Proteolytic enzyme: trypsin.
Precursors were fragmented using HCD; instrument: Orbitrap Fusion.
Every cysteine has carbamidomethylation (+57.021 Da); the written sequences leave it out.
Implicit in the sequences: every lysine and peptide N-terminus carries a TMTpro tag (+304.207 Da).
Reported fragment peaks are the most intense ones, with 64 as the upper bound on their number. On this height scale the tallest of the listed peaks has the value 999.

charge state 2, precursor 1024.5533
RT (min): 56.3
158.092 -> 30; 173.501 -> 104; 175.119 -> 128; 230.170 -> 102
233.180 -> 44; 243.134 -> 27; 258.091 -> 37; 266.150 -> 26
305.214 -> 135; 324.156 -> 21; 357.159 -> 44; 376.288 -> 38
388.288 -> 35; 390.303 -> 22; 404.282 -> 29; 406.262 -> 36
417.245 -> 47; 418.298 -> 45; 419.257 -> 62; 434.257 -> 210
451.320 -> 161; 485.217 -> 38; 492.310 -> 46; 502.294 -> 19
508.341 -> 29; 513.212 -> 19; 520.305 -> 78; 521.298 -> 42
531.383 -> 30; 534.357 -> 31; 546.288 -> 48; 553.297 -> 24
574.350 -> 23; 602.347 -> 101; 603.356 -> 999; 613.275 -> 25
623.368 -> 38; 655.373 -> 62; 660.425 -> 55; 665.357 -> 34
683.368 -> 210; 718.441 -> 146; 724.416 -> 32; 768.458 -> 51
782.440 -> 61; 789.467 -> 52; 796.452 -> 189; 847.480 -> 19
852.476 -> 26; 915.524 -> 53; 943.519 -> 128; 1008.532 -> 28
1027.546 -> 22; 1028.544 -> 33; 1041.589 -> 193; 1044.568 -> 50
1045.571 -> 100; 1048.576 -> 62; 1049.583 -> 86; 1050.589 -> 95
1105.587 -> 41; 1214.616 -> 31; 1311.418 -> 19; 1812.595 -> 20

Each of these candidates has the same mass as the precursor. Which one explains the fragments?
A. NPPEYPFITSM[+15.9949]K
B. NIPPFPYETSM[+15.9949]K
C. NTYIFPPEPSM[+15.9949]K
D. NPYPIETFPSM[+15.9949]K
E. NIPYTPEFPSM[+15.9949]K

Option: C; peptide: NTYIFPPEPSM[+15.9949]K. Matched ions (b and y): 2 for A, 2 for B, 10 for C, 3 for D and 3 for E.

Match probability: 0.99
Peak identities: 683.368 [b3]; 1041.589 [y7-CH4SO]; 796.452 [b4]; 451.320 [y1]; 718.441 [y4-CH4SO]; 305.214 [cleaved tag]; 943.519 [b5]; 520.305 [b2]; 419.257 [b1]; 655.373 [a3]; 782.440 [y4]; 915.524 [a5]; 768.458 [a4]; 492.310 [a2]; 521.298 [y7-CH4SO(2+)]; 1105.587 [y7]; 665.357 [b3-H2O]; 534.357 [y2-CH4SO]; 1008.532 [y6]; 553.297 [y7(2+)]; 324.156 [internal PPE]; 847.480 [y5-CH4SO]; 502.294 [b2-H2O]